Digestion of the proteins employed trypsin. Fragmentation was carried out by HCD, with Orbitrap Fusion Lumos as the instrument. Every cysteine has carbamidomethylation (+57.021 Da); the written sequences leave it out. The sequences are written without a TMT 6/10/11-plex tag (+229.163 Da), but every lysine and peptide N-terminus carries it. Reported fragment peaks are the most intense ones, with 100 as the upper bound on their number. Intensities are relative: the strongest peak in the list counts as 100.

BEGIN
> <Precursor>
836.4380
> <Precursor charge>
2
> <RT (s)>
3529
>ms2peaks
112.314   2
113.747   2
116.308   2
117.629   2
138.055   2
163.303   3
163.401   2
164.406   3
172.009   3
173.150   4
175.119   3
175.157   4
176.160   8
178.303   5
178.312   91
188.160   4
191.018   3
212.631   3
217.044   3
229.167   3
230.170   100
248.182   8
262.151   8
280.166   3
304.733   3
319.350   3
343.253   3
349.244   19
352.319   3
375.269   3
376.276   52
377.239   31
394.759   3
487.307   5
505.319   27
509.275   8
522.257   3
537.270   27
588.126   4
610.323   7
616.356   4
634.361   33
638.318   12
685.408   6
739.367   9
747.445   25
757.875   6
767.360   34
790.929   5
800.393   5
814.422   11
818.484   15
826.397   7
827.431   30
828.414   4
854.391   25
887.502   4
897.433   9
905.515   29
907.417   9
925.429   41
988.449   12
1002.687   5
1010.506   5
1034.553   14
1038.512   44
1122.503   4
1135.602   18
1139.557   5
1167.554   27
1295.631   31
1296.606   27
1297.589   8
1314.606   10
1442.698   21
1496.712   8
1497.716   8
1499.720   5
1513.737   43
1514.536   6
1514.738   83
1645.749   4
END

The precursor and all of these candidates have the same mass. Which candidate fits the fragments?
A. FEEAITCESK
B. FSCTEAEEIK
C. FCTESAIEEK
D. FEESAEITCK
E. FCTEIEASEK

C
Ion types: b and y; matched: 4 for A, 8 for B, 18 for C, 4 for D and 12 for E.

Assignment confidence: secure, 99%
Identified fragments: 230.170 (whole tag), 376.276 (y1), 1038.512 (b7), 925.429 (b6), 767.360 (b4), 634.361 (y3), 377.239 (b1), 1295.631 (y9), 827.431 (p-H2O++), 905.515 (y6), 505.319 (y2), 1296.606 (b9), 1167.554 (b8), 537.270 (b2), 854.391 (b5), 747.445 (y4), 349.244 (a1), 1135.602 (y8), 818.484 (y5), 1034.553 (y7), 638.318 (b3), 897.433 (a6), 907.417 (b6-H2O), 739.367 (a4), 509.275 (a2), 826.397 (a5), 610.323 (a3), 487.307 (y2-H2O), 1139.557 (a8), 887.502 (y6-H2O), 616.356 (y3-H2O)